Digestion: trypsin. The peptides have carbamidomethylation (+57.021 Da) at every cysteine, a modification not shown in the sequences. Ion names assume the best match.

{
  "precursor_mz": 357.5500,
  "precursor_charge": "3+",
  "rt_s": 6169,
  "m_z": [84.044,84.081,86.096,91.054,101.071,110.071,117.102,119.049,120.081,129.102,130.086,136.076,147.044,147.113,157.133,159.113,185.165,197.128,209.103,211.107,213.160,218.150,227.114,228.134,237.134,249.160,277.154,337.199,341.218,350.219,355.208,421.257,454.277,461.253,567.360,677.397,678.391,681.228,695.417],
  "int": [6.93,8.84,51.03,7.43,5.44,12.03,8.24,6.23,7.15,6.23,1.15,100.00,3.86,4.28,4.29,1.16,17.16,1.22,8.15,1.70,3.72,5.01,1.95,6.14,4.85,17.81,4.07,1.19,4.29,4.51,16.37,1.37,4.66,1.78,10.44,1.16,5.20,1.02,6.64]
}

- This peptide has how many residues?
  The peptide has 9 residues.

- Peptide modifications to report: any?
  Modifications to report: none.

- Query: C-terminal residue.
  Lysine, K.

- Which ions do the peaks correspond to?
  m/z 147.113: y1
m/z 218.150: y2
m/z 355.208: y3
m/z 454.277: y4
m/z 567.360: y5
m/z 695.417: y6
m/z 277.154: b2
m/z 129.102: y1-H2O
m/z 130.086: y1-NH3
m/z 337.199: y3-H2O
m/z 678.391: y6-NH3
m/z 249.160: a2
m/z 185.165: int. LV-CO
m/z 209.103: int. HA
m/z 213.160: int. LV
m/z 228.134: int. VQ
m/z 237.134: int. VH
m/z 341.218: int. LVQ
m/z 350.219: int. LVH
m/z 421.257: int. LVHA
m/z 84.044: Q-NH3 immonium
m/z 84.081: K-NH3 immonium
m/z 86.096: L/I immonium
m/z 101.071: Q immonium
m/z 110.071: H immonium
m/z 136.076: Y immonium

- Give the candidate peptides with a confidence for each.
  YLVQLVHAK
Match probability: 99%

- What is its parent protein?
  Uroporphyrinogen decarboxylase (hemE, O25325, Helicobacter pylori), residues 328 to 336.

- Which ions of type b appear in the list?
  b2.

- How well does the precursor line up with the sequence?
  Theoretical m/z 357.5501; mass error -0.2 ppm.